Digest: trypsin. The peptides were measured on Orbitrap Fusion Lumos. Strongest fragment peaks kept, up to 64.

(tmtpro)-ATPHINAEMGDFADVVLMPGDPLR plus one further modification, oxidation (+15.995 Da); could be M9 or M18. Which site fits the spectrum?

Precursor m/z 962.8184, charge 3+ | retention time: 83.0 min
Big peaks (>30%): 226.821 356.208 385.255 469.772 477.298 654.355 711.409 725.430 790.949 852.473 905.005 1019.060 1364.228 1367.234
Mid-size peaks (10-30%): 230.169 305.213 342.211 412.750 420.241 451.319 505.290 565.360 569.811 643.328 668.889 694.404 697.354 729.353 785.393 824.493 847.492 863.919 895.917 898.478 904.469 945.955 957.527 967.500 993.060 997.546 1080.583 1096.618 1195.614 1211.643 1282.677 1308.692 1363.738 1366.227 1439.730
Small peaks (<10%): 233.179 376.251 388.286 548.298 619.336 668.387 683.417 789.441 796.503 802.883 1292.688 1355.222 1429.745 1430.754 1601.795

The observation of b(14)(2+) at 895.917, y(8) at 898.478 and y(9) at 997.546 is consistent with M9 and inconsistent with M18. Modified at M9: (tmtpro)-ATPHINAEM(ox)GDFADVVLMPGDPLR.

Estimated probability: 0.99
Peak labels: 305.213 -> whole tag, 356.208 -> b(4)(2+), 376.251 -> b(1), 385.255 -> y(3), 412.750 -> b(5)(2+), 469.772 -> b(6)(2+), 477.298 -> b(2), 505.290 -> b(7)(2+), 569.811 -> b(8)(2+), 643.328 -> b(9)(2+), 654.355 -> y(6), 683.417 -> a(4), 711.409 -> b(4), 729.353 -> b(11)(2+), 785.393 -> y(7), 796.503 -> a(5), 802.883 -> b(12)(2+), 824.493 -> b(5), 895.917 -> b(14)(2+), 898.478 -> y(8), 997.546 -> y(9), 1096.618 -> y(10), 1211.643 -> y(11), 1282.677 -> y(12), 1429.745 -> y(13), 1430.754 -> y(13) 13C, 1601.795 -> y(15)